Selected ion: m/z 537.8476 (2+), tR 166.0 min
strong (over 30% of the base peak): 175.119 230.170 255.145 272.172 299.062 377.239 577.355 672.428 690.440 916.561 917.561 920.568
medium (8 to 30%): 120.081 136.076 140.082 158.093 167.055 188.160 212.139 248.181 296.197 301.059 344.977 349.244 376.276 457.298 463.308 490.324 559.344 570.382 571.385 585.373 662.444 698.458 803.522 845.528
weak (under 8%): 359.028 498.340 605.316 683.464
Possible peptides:
1) (+229.16)-FLSLIPR (confidence 99%)
Elemental formula: C49[13C]4H88N11[15N]O11
Monoisotopic mass: 1073.6800 Da
Bonds covered: 6 of 6
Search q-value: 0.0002
Protein match: FHF complex subunit HOOK-interacting protein 1B (FHIP1B, Q8N612)
Measured neutral mass: 1073.681 Da
Assignments: Imm-F 120.081, y1-17 158.093, y1 175.119, intact tag 230.170, y2-17 255.145, y2 272.172, a1 349.244, b1 377.239, b2 490.324, y4 498.340, b3-18 559.344, b3 577.355, y5 585.373, a4 662.444, b4-18 672.428, b4 690.440, y6 698.458, b5 803.522

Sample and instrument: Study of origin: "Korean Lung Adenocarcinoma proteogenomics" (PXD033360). Source organism: Homo sapiens. Proteogenomic study of lung adenocarcinoma in never-smokers lacking EGFR and ALK alterations, integrating genome, transcriptome and TMT-based proteome and phosphoproteome of tumors and adjacent normal tissue. Tumors were classified into proliferation, immune, angiogenesis and metabolism subgroups with distinct outcomes. Each run is one high-pH fraction of a TMT 10-plex set mixing several patients' samples. Sample conditions: material: lung tissue; clinical group: never-smoker lung adenocarcinoma without EGFR or ALK alteration; extract: tryptic peptides, high-pH reversed-phase fraction, global proteome; fraction: 10. enzyme=trypsin. The instrument in this experiment was Q Exactive; ions were fragmented by HCD.